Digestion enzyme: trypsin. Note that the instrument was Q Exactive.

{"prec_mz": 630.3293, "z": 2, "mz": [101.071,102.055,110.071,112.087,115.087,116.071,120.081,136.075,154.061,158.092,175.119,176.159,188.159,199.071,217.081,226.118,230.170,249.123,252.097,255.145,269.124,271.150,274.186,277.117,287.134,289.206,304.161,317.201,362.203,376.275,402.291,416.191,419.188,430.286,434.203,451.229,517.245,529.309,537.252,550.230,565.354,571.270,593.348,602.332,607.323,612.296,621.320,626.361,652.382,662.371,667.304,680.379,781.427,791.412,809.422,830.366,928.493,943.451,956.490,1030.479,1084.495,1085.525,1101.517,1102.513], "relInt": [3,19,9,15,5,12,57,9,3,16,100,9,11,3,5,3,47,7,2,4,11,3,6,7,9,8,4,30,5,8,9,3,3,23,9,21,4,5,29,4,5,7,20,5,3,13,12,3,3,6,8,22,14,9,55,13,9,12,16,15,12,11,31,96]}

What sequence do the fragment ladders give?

The 2+ precursor ion, m/z 630.3293, has neutral mass 1258.644 Da.

Here is the y series, read from the C-terminus and starting from water plus a proton (19.018):
y1 175.119: +156.101 = R
y2 304.161: +129.042 = E
y3 451.229: +147.068 = F
y5 667.304: +216.075 = tentatively D + T, or E + S, order unknown
y6 830.366: +163.062 = Y
y7 943.451: +113.085 = L/I
Subtracting the last y ion from MH+: 316.20 = S with the terminal +229.16

Start at 1.007 (a proton) and follow the b series from the N-terminus:
b1 317.201: +316.194 = S with the terminal +229.16
b2 430.286: +113.085 = L/I
b3 593.348: +163.062 = Y
b4 680.379: +87.031 = S
b5 809.422: +129.043 = E
b6 956.490: +147.068 = F
b7 1085.525: +129.035 = E
Remaining mass between the last b ion and MH+ - H2O: 156.12 = R

The matched sequence, (+229.16)-SIYSEFER, has a theoretical mass of 1258.640 Da. Note that the steps do not separate L from I.

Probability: 0.99
Interpreted peaks: 175.119 = y_1 | 120.081 = Imm-F | 809.422 = b_5 | 230.170 = cleaved tag | 317.201 = b_1 | 430.286 = b_2 | 680.379 = b_4 | 451.229 = y_3 | 593.348 = b_3 | 102.055 = Imm-E | 956.490 = b_6 | 158.092 = y_1-NH3 | 112.087 = Imm-R-NH3 | 781.427 = a_5 | 830.366 = y_6 | 621.320 = precursor-H2O^2+ | 943.451 = y_7 | 1085.525 = b_7 | 434.203 = y_3-NH3 | 136.075 = Imm-Y | 928.493 = a_6 | 791.412 = b_5-H2O | 287.134 = y_2-NH3 | 402.291 = a_2 | 289.206 = a_1 | 667.304 = y_5 | 277.117 = int EF | 249.123 = int EF-CO | 662.371 = b_4-H2O | 217.081 = int SE | 565.354 = a_3 | 304.161 = y_2 | 199.071 = int SE-H2O | 652.382 = a_4